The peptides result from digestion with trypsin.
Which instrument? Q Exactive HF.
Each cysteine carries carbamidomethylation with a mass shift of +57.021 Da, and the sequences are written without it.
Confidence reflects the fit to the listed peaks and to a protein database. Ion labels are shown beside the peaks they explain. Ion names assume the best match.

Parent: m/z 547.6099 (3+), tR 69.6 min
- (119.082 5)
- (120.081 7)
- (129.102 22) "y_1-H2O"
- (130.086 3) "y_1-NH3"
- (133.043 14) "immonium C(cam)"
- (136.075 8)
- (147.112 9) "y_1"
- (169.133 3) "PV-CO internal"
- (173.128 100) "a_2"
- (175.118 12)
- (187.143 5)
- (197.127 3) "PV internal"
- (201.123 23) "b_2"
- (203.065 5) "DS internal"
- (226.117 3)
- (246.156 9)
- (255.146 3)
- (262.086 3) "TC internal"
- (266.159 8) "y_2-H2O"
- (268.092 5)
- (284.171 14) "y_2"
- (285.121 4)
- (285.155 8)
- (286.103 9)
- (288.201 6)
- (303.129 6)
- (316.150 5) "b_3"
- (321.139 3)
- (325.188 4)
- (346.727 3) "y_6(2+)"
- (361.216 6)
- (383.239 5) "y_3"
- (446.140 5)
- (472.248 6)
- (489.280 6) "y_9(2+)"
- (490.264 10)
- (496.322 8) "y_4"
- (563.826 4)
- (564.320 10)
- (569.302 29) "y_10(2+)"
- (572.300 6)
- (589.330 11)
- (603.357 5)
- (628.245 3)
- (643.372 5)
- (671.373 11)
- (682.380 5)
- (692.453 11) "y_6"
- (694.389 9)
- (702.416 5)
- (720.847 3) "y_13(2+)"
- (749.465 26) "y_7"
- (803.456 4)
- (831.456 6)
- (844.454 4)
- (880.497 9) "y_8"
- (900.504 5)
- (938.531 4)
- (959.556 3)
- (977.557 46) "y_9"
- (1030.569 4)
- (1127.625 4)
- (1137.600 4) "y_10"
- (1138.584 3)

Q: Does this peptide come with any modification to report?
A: No, nothing to report.

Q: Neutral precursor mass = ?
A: Mass (neutral) 1639.808 Da, computed as (m/z − 1.00728) × 3.

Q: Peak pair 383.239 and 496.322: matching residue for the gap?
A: Observed 113.083, residue mass 113.084, matched to leucine or isoleucine (L/I).

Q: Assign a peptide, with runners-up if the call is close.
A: SLDSTCPMGPVLVHK, probability 0.99

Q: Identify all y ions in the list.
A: y1, y2, y3, y4, y6, y7, y8, y9, y10 and y13.

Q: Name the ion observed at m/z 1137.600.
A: Assignment for m/z 1137.600: y_10, i.e. the last 10 residues (CPMGPVLVHK), charge 1+.

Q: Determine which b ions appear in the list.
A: b2 and b3.

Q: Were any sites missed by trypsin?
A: No missed cleavages.